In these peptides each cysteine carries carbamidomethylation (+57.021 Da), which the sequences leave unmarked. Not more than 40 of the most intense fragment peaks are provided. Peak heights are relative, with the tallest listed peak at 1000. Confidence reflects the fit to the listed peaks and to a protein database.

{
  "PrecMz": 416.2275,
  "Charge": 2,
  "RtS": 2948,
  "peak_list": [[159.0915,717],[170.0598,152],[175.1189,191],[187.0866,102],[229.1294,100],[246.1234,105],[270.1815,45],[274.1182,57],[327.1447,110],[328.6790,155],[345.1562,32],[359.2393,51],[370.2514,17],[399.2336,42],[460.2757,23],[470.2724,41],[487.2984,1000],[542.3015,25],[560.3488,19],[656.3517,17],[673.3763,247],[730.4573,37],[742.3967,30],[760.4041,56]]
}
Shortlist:
  ASWAGLAR (secure, 99%)
Formula: C37H58N12O10
Precursor error: +0.7 ppm
Bond coverage: 5 of 7
Protein: Apolipoprotein B-100 (apoba, A0A1S3SQ44)
Interpreted peaks: 159.0915 is immonium W, 175.1189 is y(1), 229.1294 is y(2)-17, 246.1234 is int. SW-28, 274.1182 is int. SW, 327.1447 is b(3)-18, 328.6790 is y(6)-17^2+, 345.1562 is b(3), 359.2393 is y(3), 399.2336 is y(4)-17, 470.2724 is y(5)-17, 487.2984 is y(5), 656.3517 is y(6)-17, 673.3763 is y(6), 742.3967 is y(7)-18, 760.4041 is y(7)

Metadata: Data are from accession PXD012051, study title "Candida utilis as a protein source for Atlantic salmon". The material is from Salmo salar. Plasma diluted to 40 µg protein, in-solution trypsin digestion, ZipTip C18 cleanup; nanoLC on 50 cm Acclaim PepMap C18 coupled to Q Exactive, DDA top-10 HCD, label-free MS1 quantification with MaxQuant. Experimental condition: material: blood plasma. The protease used was trypsin. Note that the instrument was Q Exactive.